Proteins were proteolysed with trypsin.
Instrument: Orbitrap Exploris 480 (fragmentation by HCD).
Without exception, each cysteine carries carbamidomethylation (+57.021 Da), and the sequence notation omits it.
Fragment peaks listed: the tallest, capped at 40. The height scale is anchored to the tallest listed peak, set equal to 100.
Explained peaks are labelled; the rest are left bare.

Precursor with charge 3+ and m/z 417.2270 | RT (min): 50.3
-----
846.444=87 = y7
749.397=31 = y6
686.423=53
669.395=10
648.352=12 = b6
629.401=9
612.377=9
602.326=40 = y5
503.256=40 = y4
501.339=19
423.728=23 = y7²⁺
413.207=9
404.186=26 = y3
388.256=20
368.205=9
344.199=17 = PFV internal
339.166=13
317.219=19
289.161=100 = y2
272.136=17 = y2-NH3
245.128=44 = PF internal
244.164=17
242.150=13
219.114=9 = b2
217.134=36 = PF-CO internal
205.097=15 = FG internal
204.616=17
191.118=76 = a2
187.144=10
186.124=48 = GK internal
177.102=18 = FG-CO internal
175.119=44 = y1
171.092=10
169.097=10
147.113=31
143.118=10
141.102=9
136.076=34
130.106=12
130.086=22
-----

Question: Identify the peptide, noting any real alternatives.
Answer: AFGKPFVVDNR
Match probability: 99%

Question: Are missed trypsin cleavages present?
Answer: No missed cleavages.

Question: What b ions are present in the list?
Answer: b2 and b6.

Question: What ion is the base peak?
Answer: Identity of m/z 289.161: y2 - the last 2 residues (NR), charge 1+.